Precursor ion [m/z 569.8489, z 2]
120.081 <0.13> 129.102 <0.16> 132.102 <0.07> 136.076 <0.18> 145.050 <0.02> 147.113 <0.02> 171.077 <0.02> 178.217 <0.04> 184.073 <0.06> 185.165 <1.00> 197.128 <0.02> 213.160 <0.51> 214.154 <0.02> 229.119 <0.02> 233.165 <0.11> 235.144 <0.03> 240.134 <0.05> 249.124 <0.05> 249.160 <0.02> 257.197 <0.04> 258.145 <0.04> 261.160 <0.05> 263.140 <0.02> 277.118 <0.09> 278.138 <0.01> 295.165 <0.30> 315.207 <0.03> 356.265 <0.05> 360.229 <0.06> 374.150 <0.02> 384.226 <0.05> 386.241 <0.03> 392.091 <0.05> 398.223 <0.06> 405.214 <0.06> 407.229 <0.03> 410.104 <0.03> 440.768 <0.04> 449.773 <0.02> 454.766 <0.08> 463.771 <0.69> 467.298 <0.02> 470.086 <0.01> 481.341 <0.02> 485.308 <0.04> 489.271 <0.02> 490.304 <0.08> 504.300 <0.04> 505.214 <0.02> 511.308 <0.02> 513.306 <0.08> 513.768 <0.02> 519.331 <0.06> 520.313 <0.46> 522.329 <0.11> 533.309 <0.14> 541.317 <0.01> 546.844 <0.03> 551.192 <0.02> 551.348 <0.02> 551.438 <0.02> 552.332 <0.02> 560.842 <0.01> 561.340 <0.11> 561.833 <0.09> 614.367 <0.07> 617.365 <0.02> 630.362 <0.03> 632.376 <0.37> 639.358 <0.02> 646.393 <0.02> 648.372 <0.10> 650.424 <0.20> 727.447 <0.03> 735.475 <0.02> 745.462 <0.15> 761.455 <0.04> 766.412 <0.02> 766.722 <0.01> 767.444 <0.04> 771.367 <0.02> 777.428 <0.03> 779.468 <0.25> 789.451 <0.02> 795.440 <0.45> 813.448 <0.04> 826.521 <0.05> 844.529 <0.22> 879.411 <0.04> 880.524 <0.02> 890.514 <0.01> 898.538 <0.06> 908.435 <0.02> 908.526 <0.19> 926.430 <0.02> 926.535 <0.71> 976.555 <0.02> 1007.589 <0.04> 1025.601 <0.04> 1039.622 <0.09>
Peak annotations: a2 (185.165), y7 (926.535), y7++ (463.771), b2 (213.160), y8++ (520.313), y2 (295.165), y6 (779.468), b7 (844.529), y5 (650.424), y7-H2O (908.526), Imm-Y (136.076), b6 (745.462), int FEKK (533.309), Imm-F (120.081), int LF-CO (233.165), y4 (522.329), precursor-NH3++ (561.340), int FE (277.118), y8 (1039.622), y7-H2O++ (454.766), y1 (132.102), b3 (360.229), int FEK (405.214), int KKVY (519.331), b7-H2O (826.521), int LF (261.160), int KKV (356.265), int EK-H2O (240.134), int FE-CO (249.124), y6-H2O (761.455), int EKKV (485.308), b8++ (504.300), int KK (257.197), int EK (258.145), b8 (1007.589), b6-H2O (727.447), int VY-CO (235.144), int EKK (386.241), b4 (489.271), b5 (617.365), int VY (263.140), y8-H2O++ (511.308), precursor-H2O++ (560.842)
Putative peptide: VLFEKKVYL
Assignment confidence: 0.99
Formula: C57H91N11O13
Intensity explained: 71%
Protein: Plasminogen (PLG, P00747)
Location: 92-100
Organism: Homo sapiens
Neutral mass: 1137.683 Da

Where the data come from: The sample was prepared from Homo sapiens. Experimental condition: extract: HLA-I bound peptides (immunoprecipitation). The workflow contained no protease digestion step. MS instrument: Orbitrap Fusion Lumos | fragmentation: HCD.